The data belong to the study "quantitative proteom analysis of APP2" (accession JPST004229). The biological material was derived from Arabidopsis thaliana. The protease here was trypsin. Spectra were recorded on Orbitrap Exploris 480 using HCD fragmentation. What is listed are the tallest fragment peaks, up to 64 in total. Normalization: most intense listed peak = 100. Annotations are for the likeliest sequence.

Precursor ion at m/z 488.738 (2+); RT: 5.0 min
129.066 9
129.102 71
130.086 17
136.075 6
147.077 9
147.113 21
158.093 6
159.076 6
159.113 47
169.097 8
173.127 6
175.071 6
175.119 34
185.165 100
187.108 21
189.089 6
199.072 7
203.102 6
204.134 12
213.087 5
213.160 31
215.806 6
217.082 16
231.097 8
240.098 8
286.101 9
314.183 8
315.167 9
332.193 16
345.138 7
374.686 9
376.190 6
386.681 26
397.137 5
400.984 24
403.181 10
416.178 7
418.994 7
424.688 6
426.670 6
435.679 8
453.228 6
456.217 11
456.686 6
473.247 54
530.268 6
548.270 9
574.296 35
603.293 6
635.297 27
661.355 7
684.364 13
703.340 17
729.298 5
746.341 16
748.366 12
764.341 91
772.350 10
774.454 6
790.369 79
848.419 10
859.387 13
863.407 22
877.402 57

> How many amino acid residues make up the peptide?
The peptide has 9 residues.

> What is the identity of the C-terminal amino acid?
Arginine (R)

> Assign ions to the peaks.
y1-17 = 158.093, a2 = 159.113, b2-18 = 169.097, y1 = 175.119, b2 = 187.108, y3 = 376.190, y7-18^2+ = 386.681, b4 = 403.181, y4-17 = 456.217, y4 = 473.247, y5 = 574.296, y6 = 703.340, y7 = 790.369, y8-18 = 859.387, y8 = 877.402

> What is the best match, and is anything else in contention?
VSSETPNSR
Match confidence: 0.99
Probably co-isolated: IVESSEQGK, charge 2, m/z 488.75; its peaks: y1 = 147.113, y2 = 204.134, b2 = 213.160, y3 = 332.193, y5 = 548.270, y6 = 635.297, y7 = 764.341, y8 = 863.407